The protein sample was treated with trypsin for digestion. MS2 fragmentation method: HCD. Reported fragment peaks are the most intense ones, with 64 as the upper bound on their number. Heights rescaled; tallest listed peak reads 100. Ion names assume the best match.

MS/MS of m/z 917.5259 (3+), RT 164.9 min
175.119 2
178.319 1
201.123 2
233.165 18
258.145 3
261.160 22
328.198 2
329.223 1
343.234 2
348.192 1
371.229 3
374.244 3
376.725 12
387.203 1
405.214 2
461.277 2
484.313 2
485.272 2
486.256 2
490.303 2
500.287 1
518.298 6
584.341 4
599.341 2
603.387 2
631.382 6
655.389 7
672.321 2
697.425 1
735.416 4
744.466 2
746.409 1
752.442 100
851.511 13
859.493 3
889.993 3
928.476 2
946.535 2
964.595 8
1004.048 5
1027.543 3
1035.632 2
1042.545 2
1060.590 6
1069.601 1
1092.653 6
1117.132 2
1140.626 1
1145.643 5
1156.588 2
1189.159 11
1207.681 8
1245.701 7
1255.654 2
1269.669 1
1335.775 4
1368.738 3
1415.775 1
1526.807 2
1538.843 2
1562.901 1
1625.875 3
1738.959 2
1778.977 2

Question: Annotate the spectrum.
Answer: 175.119 (y1), 201.123 (int. IS), 233.165 (a2), 258.145 (int. ISG), 261.160 (b2), 328.198 (y6++), 348.192 (int. FIS), 371.229 (int. ISGL), 374.244 (b3), 376.725 (y7++), 405.214 (int. FISG), 461.277 (b4), 490.303 (a5), 500.287 (b5-H2O), 518.298 (b5), 603.387 (a6), 631.382 (b6), 655.389 (y6), 735.416 (y7-NH3), 744.466 (b7), 752.442 (y7), 851.511 (y8), 859.493 (b8), 889.993 (y17++), 946.535 (y18++), 964.595 (y9), 1004.048 (y19++), 1035.632 (y10), 1060.590 (y20++), 1092.653 (y11), 1117.132 (y21++), 1145.643 (y22++), 1189.159 (y23++), 1207.681 (y12), 1245.701 (y24++), 1335.775 (y13), 1415.775 (b13), 1562.901 (y15), 1778.977 (y17)

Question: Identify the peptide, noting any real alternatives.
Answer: IFISGLLDITDNLKDGALVPPANVVR
Conf.: good, 90%

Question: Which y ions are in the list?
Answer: y1, y6, y7, y8, y9, y10, y11, y12, y13, y15, y17, y18, y19, y20, y21, y22, y23 and y24.

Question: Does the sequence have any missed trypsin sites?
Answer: 1 altogether: after K14.